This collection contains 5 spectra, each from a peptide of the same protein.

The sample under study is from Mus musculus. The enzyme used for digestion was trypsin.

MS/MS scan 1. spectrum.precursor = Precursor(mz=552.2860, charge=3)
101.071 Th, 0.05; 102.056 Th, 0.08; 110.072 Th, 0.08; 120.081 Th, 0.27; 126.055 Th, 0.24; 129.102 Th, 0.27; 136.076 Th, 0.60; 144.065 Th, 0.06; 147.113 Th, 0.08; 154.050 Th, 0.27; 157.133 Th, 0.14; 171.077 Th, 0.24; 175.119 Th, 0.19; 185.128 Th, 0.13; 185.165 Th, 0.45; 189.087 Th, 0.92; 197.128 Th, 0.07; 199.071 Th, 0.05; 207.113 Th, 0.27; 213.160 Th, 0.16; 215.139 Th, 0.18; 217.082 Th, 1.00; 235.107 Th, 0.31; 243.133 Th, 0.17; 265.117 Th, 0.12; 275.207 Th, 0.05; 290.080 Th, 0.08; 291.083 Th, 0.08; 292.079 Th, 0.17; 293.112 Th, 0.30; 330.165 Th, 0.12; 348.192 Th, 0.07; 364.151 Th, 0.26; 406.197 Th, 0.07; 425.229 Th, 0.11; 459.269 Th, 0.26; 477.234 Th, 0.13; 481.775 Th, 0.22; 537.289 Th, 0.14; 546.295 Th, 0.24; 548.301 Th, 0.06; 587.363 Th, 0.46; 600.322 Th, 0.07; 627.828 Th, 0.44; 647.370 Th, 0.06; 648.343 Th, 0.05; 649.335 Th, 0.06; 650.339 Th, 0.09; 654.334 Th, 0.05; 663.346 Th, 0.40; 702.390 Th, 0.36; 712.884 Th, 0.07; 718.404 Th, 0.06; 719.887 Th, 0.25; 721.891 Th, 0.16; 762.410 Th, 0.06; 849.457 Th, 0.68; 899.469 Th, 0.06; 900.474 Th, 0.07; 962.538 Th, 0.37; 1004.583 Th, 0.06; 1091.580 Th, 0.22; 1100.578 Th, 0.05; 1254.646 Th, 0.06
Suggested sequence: SELAYEIFDKGQVR
P(correct): 0.99
Matched peaks:
101.071 Th, 0.05 Q immonium; 102.056 Th, 0.08 E immonium; 110.072 Th, 0.08 ?; 120.081 Th, 0.27 F immonium; 126.055 Th, 0.24 ?; 129.102 Th, 0.27 ?; 136.076 Th, 0.60 Y immonium; 144.065 Th, 0.06 ?; 147.113 Th, 0.08 ?; 154.050 Th, 0.27 ?; 157.133 Th, 0.14 int(LA-28); 171.077 Th, 0.24 ?; 175.119 Th, 0.19 y1; 185.128 Th, 0.13 int(LA); 185.165 Th, 0.45 ?; 189.087 Th, 0.92 a2; 197.128 Th, 0.07 ?; 199.071 Th, 0.05 b2-18; 207.113 Th, 0.27 int(AY-28); 213.160 Th, 0.16 ?; 215.139 Th, 0.18 int(EL-28); 217.082 Th, 1.00 b2; 235.107 Th, 0.31 int(AY); 243.133 Th, 0.17 int(EL); 265.117 Th, 0.12 int(YE-28); 275.207 Th, 0.05 ?; 290.080 Th, 0.08 ?; 291.083 Th, 0.08 ?; 292.079 Th, 0.17 ?; 293.112 Th, 0.30 int(YE); 330.165 Th, 0.12 b3; 348.192 Th, 0.07 int(LAY); 364.151 Th, 0.26 int(AYE); 406.197 Th, 0.07 int(YEI); 425.229 Th, 0.11 y7^2; 459.269 Th, 0.26 y4; 477.234 Th, 0.13 int(ELAY); 481.775 Th, 0.22 y8^2; 537.289 Th, 0.14 y9-18^2; 546.295 Th, 0.24 y9^2; 548.301 Th, 0.06 ?; 587.363 Th, 0.46 y5; 600.322 Th, 0.07 ?; 627.828 Th, 0.44 y10^2; 647.370 Th, 0.06 ?; 648.343 Th, 0.05 ?; 649.335 Th, 0.06 ?; 650.339 Th, 0.09 ?; 654.334 Th, 0.05 y11-18^2; 663.346 Th, 0.40 y11^2; 702.390 Th, 0.36 y6; 712.884 Th, 0.07 ?; 718.404 Th, 0.06 ?; 719.887 Th, 0.25 y12^2; 721.891 Th, 0.16 ?; 762.410 Th, 0.06 ?; 849.457 Th, 0.68 y7; 899.469 Th, 0.06 ?; 900.474 Th, 0.07 ?; 962.538 Th, 0.37 y8; 1004.583 Th, 0.06 ?; 1091.580 Th, 0.22 y9; 1100.578 Th, 0.05 ?; 1254.646 Th, 0.06 y10

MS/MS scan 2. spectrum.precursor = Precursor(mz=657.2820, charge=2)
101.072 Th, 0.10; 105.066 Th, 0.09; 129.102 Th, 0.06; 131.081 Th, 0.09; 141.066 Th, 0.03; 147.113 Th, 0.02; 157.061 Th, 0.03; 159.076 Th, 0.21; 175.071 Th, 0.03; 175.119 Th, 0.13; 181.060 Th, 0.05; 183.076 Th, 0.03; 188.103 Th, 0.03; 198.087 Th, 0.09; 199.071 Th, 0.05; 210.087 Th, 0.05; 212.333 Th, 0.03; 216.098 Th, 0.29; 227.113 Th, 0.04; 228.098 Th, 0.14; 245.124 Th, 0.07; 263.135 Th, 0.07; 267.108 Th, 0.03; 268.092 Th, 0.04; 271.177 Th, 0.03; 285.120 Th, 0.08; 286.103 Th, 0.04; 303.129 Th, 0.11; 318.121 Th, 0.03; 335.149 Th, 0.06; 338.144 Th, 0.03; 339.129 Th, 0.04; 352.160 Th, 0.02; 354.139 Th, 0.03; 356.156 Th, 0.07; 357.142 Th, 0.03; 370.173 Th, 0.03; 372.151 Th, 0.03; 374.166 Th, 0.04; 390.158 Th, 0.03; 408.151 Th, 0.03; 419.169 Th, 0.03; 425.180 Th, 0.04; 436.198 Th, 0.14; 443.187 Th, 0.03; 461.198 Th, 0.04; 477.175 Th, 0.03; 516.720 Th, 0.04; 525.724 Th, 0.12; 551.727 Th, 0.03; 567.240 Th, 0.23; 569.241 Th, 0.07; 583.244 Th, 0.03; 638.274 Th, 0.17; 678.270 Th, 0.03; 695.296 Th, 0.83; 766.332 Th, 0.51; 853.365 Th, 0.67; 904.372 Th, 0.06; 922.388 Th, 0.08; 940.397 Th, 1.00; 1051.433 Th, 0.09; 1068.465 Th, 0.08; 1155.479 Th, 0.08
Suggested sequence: ASSQSSAGAMTC(+57.02)R
P(correct): 0.99
Matched peaks:
101.072 Th, 0.10 Q immonium; 105.066 Th, 0.09 ?; 129.102 Th, 0.06 ?; 131.081 Th, 0.09 a2; 141.066 Th, 0.03 b2-18; 147.113 Th, 0.02 ?; 157.061 Th, 0.03 int(SS-18); 159.076 Th, 0.21 b2; 175.071 Th, 0.03 int(SS); 175.119 Th, 0.13 y1; 181.060 Th, 0.05 ?; 183.076 Th, 0.03 ?; 188.103 Th, 0.03 int(SQ-28); 198.087 Th, 0.09 int(SQ-18); 199.071 Th, 0.05 ?; 210.087 Th, 0.05 ?; 212.333 Th, 0.03 ?; 216.098 Th, 0.29 int(SQ); 227.113 Th, 0.04 ?; 228.098 Th, 0.14 b3-18; 245.124 Th, 0.07 ?; 263.135 Th, 0.07 ?; 267.108 Th, 0.03 ?; 268.092 Th, 0.04 ?; 271.177 Th, 0.03 ?; 285.120 Th, 0.08 int(SSQ-18); 286.103 Th, 0.04 ?; 303.129 Th, 0.11 int(SSQ); 318.121 Th, 0.03 y2-17; 335.149 Th, 0.06 y2; 338.144 Th, 0.03 ?; 339.129 Th, 0.04 ?; 352.160 Th, 0.02 ?; 354.139 Th, 0.03 ?; 356.156 Th, 0.07 b4-18; 357.142 Th, 0.03 b4-17; 370.173 Th, 0.03 ?; 372.151 Th, 0.03 ?; 374.166 Th, 0.04 b4; 390.158 Th, 0.03 ?; 408.151 Th, 0.03 ?; 419.169 Th, 0.03 y3-17; 425.180 Th, 0.04 ?; 436.198 Th, 0.14 y3; 443.187 Th, 0.03 b5-18; 461.198 Th, 0.04 b5; 477.175 Th, 0.03 ?; 516.720 Th, 0.04 ?; 525.724 Th, 0.12 y10-18^2; 551.727 Th, 0.03 ?; 567.240 Th, 0.23 y4; 569.241 Th, 0.07 y11-18^2; 583.244 Th, 0.03 ?; 638.274 Th, 0.17 y5; 678.270 Th, 0.03 y6-17; 695.296 Th, 0.83 y6; 766.332 Th, 0.51 y7; 853.365 Th, 0.67 y8; 904.372 Th, 0.06 ?; 922.388 Th, 0.08 y9-18; 940.397 Th, 1.00 y9; 1051.433 Th, 0.09 y10-17; 1068.465 Th, 0.08 y10; 1155.479 Th, 0.08 y11

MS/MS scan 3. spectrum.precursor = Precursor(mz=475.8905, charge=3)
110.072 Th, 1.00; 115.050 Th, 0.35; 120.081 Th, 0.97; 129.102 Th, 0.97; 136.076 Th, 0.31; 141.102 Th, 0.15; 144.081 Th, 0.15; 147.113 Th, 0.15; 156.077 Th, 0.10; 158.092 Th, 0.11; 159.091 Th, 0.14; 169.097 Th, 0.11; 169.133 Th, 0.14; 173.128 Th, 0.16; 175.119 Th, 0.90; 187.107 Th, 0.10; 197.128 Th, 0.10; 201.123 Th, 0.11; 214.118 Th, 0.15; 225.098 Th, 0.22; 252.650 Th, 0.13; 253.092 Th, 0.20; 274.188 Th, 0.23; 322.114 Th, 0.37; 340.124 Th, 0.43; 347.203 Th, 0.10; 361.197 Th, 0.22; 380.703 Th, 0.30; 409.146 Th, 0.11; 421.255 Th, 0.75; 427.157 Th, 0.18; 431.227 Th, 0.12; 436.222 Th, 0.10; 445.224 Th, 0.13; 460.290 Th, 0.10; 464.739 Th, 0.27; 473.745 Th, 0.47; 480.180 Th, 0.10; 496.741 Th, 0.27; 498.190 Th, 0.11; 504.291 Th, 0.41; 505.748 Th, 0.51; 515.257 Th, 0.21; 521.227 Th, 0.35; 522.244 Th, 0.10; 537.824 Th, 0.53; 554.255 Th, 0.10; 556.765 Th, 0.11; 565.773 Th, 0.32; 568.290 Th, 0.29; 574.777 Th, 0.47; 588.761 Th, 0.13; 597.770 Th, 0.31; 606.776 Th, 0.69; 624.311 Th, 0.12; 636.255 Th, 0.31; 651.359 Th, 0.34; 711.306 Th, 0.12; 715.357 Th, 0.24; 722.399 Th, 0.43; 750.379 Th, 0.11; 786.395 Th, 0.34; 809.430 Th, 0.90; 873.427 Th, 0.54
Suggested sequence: GGVSDHSAFM(+15.99)FVR
P(correct): 0.99
Matched peaks:
110.072 Th, 1.00 H immonium; 115.050 Th, 0.35 b2; 120.081 Th, 0.97 F immonium; 129.102 Th, 0.97 ?; 136.076 Th, 0.31 ?; 141.102 Th, 0.15 ?; 144.081 Th, 0.15 ?; 147.113 Th, 0.15 ?; 156.077 Th, 0.10 ?; 158.092 Th, 0.11 y1-17; 159.091 Th, 0.14 ?; 169.097 Th, 0.11 int(VS-18); 169.133 Th, 0.14 ?; 173.128 Th, 0.16 ?; 175.119 Th, 0.90 y1; 187.107 Th, 0.10 int(VS); 197.128 Th, 0.10 ?; 201.123 Th, 0.11 ?; 214.118 Th, 0.15 b3; 225.098 Th, 0.22 int(HS); 252.650 Th, 0.13 ?; 253.092 Th, 0.20 int(DH); 274.188 Th, 0.23 y2; 322.114 Th, 0.37 int(SDH-18); 340.124 Th, 0.43 int(SDH); 347.203 Th, 0.10 ?; 361.197 Th, 0.22 ?; 380.703 Th, 0.30 ?; 409.146 Th, 0.11 ?; 421.255 Th, 0.75 y3; 427.157 Th, 0.18 int(SDHS); 431.227 Th, 0.12 ?; 436.222 Th, 0.10 ?; 445.224 Th, 0.13 ?; 460.290 Th, 0.10 ?; 464.739 Th, 0.27 ?; 473.745 Th, 0.47 y8-64^2; 480.180 Th, 0.10 ?; 496.741 Th, 0.27 y8-18^2; 498.190 Th, 0.11 ?; 504.291 Th, 0.41 y4-64; 505.748 Th, 0.51 y8^2; 515.257 Th, 0.21 ?; 521.227 Th, 0.35 ?; 522.244 Th, 0.10 ?; 537.824 Th, 0.53 ?; 554.255 Th, 0.10 y9-18^2; 556.765 Th, 0.11 ?; 565.773 Th, 0.32 ?; 568.290 Th, 0.29 y4; 574.777 Th, 0.47 y10-64^2; 588.761 Th, 0.13 ?; 597.770 Th, 0.31 y10-18^2; 606.776 Th, 0.69 y10^2; 624.311 Th, 0.12 ?; 636.255 Th, 0.31 ?; 651.359 Th, 0.34 y5-64; 711.306 Th, 0.12 b8; 715.357 Th, 0.24 y5; 722.399 Th, 0.43 y6-64; 750.379 Th, 0.11 ?; 786.395 Th, 0.34 y6; 809.430 Th, 0.90 y7-64; 873.427 Th, 0.54 y7

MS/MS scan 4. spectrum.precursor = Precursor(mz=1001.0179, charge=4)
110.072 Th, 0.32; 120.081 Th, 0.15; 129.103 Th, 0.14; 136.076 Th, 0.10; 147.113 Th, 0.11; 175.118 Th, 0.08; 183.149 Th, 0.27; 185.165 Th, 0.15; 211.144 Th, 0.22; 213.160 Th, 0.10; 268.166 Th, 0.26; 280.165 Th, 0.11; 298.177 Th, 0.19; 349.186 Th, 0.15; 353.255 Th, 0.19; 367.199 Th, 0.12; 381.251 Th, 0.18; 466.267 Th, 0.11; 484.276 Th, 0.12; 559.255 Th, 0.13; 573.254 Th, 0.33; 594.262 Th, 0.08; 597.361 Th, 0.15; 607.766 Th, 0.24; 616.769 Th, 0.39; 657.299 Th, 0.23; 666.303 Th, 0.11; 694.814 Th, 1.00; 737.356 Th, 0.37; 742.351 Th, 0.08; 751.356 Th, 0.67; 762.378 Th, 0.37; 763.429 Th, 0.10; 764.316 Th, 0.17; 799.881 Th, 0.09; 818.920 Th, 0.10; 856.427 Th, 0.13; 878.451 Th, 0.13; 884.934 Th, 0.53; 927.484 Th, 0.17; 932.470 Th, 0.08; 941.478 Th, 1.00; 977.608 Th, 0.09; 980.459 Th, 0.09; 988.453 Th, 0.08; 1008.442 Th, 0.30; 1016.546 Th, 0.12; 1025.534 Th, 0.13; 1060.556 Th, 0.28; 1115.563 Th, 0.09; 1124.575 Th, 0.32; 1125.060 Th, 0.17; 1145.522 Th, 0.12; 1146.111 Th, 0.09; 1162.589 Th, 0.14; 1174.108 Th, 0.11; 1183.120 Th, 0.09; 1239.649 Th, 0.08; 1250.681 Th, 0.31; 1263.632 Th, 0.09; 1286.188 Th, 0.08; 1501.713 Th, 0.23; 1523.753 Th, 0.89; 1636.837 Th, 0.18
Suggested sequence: YRGEEEPFHSVGLPIGLPLSSVIPYTHFDVQFLEK
P(correct): 0.99
Matched peaks:
110.072 Th, 0.32 H immonium; 120.081 Th, 0.15 F immonium; 129.103 Th, 0.14 y1-18; 136.076 Th, 0.10 Y immonium; 147.113 Th, 0.11 y1; 175.118 Th, 0.08 ?; 183.149 Th, 0.27 int(LP-28); 185.165 Th, 0.15 int(VI-28); 211.144 Th, 0.22 int(LP); 213.160 Th, 0.10 int(VI); 268.166 Th, 0.26 int(GLP); 280.165 Th, 0.11 int(PLS-18); 298.177 Th, 0.19 int(PLS); 349.186 Th, 0.15 ?; 353.255 Th, 0.19 ?; 367.199 Th, 0.12 ?; 381.251 Th, 0.18 int(GLPI); 466.267 Th, 0.11 ?; 484.276 Th, 0.12 int(PLSSV); 559.255 Th, 0.13 ?; 573.254 Th, 0.33 b9^2; 594.262 Th, 0.08 ?; 597.361 Th, 0.15 int(PLSSVI); 607.766 Th, 0.24 b10-18^2; 616.769 Th, 0.39 b10^2; 657.299 Th, 0.23 b11-18^2; 666.303 Th, 0.11 b11^2; 694.814 Th, 1.00 b12^2; 737.356 Th, 0.37 ?; 742.351 Th, 0.08 b13-18^2; 751.356 Th, 0.67 b13^2; 762.378 Th, 0.37 y12^2; 763.429 Th, 0.10 y6; 764.316 Th, 0.17 b6; 799.881 Th, 0.09 b14^2; 818.920 Th, 0.10 y13^2; 856.427 Th, 0.13 b15^2; 878.451 Th, 0.13 y7; 884.934 Th, 0.53 b16^2; 927.484 Th, 0.17 ?; 932.470 Th, 0.08 b17-18^2; 941.478 Th, 1.00 b17^2; 977.608 Th, 0.09 ?; 980.459 Th, 0.09 ?; 988.453 Th, 0.08 ?; 1008.442 Th, 0.30 b8; 1016.546 Th, 0.12 ?; 1025.534 Th, 0.13 y8; 1060.556 Th, 0.28 y18^2; 1115.563 Th, 0.09 ?; 1124.575 Th, 0.32 b21-18^2; 1125.060 Th, 0.17 b21-17^2; 1145.522 Th, 0.12 ?; 1146.111 Th, 0.09 ?; 1162.589 Th, 0.14 y9; 1174.108 Th, 0.11 b22-18^2; 1183.120 Th, 0.09 b22^2; 1239.649 Th, 0.08 b23^2; 1250.681 Th, 0.31 y22^2; 1263.632 Th, 0.09 y10; 1286.188 Th, 0.08 ?; 1501.713 Th, 0.23 b13; 1523.753 Th, 0.89 y12; 1636.837 Th, 0.18 y13

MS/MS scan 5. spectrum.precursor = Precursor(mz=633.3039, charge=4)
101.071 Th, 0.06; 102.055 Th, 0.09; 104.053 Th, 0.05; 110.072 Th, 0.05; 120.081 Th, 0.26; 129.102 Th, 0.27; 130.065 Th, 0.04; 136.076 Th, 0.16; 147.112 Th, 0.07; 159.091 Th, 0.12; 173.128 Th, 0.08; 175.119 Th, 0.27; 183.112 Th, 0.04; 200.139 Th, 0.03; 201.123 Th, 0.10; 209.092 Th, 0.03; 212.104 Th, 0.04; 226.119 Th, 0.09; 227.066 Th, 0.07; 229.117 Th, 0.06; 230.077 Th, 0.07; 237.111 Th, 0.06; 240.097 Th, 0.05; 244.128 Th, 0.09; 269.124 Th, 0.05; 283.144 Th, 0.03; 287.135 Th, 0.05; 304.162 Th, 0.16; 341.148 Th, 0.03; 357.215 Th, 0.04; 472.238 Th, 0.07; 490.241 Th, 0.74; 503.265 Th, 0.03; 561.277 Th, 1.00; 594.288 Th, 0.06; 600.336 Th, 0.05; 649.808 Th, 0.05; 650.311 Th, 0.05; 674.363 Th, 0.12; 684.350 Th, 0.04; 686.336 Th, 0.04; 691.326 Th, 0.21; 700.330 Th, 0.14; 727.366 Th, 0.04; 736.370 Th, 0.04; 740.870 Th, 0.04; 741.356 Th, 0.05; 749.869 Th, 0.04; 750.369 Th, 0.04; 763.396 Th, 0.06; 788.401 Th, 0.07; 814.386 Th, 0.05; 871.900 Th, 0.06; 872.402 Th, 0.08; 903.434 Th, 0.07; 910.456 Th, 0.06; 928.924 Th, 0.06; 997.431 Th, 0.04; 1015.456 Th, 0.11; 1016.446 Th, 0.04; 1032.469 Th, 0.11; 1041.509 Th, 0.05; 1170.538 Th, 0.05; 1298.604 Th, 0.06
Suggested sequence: DKLDKYFMEQTVEDNLAWER
P(correct): 0.98
Matched peaks:
101.071 Th, 0.06 Q immonium; 102.055 Th, 0.09 E immonium; 104.053 Th, 0.05 M immonium; 110.072 Th, 0.05 ?; 120.081 Th, 0.26 F immonium; 129.102 Th, 0.27 ?; 130.065 Th, 0.04 ?; 136.076 Th, 0.16 Y immonium; 147.112 Th, 0.07 ?; 159.091 Th, 0.12 W immonium; 173.128 Th, 0.08 int(TV-28); 175.119 Th, 0.27 y1; 183.112 Th, 0.04 int(TV-18); 200.139 Th, 0.03 ?; 201.123 Th, 0.10 int(TV); 209.092 Th, 0.03 ?; 212.104 Th, 0.04 ?; 226.119 Th, 0.09 b2-18; 227.066 Th, 0.07 ?; 229.117 Th, 0.06 int(LD); 230.077 Th, 0.07 int(DN); 237.111 Th, 0.06 y3-17^2; 240.097 Th, 0.05 ?; 244.128 Th, 0.09 b2; 269.124 Th, 0.05 ?; 283.144 Th, 0.03 ?; 287.135 Th, 0.05 y2-17; 304.162 Th, 0.16 y2; 341.148 Th, 0.03 ?; 357.215 Th, 0.04 b3; 472.238 Th, 0.07 b4; 490.241 Th, 0.74 y3; 503.265 Th, 0.03 ?; 561.277 Th, 1.00 y4; 594.288 Th, 0.06 ?; 600.336 Th, 0.05 b5; 649.808 Th, 0.05 b10^2; 650.311 Th, 0.05 b10^2 13C; 674.363 Th, 0.12 y5; 684.350 Th, 0.04 ?; 686.336 Th, 0.04 ?; 691.326 Th, 0.21 b11-18^2; 700.330 Th, 0.14 b11^2; 727.366 Th, 0.04 ?; 736.370 Th, 0.04 ?; 740.870 Th, 0.04 b12-18^2; 741.356 Th, 0.05 b12-17^2; 749.869 Th, 0.04 b12^2; 750.369 Th, 0.04 b12^2 13C; 763.396 Th, 0.06 b6; 788.401 Th, 0.07 y6; 814.386 Th, 0.05 b13^2; 871.900 Th, 0.06 b14^2; 872.402 Th, 0.08 b14^2 13C; 903.434 Th, 0.07 y7; 910.456 Th, 0.06 b7; 928.924 Th, 0.06 b15^2; 997.431 Th, 0.04 ?; 1015.456 Th, 0.11 y8-17; 1016.446 Th, 0.04 ?; 1032.469 Th, 0.11 y8; 1041.509 Th, 0.05 b8; 1170.538 Th, 0.05 b9; 1298.604 Th, 0.06 b10

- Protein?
  Myomesin 2 (Myom2, Q14BI5).

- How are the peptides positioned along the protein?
  ASSQSSAGAMTCR (57-69), DKLDKYFMEQTVEDNLAWER (124-143), YRGEEEPFHSVGLPIGLPLSSVIPYTHFDVQFLEK (249-283), GGVSDHSAFMFVR (361-373), SELAYEIFDKGQVR (1020-1033).

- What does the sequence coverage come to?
  95 of its 1463 residues (6%).